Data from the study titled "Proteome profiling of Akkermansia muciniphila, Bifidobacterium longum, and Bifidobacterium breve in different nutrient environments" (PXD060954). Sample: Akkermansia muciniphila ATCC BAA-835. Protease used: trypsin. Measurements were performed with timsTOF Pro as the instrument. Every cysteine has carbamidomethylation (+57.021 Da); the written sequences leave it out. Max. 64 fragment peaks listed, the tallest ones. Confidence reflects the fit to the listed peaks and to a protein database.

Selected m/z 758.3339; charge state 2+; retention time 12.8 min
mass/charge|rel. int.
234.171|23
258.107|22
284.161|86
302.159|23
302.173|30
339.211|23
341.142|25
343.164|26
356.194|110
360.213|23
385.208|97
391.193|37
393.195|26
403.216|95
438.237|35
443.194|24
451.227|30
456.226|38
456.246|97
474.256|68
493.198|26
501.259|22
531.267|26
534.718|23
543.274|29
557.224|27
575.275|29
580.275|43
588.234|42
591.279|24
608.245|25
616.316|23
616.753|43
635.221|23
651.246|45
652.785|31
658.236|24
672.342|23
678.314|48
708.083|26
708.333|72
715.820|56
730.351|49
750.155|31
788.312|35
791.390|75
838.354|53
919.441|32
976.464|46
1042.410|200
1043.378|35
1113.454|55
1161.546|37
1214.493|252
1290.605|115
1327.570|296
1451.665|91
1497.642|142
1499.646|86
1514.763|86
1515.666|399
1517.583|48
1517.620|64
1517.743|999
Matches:
1. STLTAGM[Oxidation]EEEEFR | 0.99
Formula: C62H98N16O26S
Calculated monoisotopic mass: 1514.6559 Da
Error: -1.7 ppm
Backbone bonds with an ion: 8 of 12
Protein match: Capsular exopolysaccharide family (Amuc_1413, B2UKW3)
Location: 218-230
Peak labels: 284.161 b3-H2O, 302.173 b3, 385.208 b4-H2O, 403.216 b4, 451.227 y3, 456.246 b5-H2O, 474.256 b5, 493.198 y7²⁺, 531.267 b6, 557.224 y9²⁺, 580.275 y4, 678.314 b7, 838.354 y6, 1042.410 y8, 1113.454 y9, 1214.493 y10, 1327.570 y11, 1515.666 precursor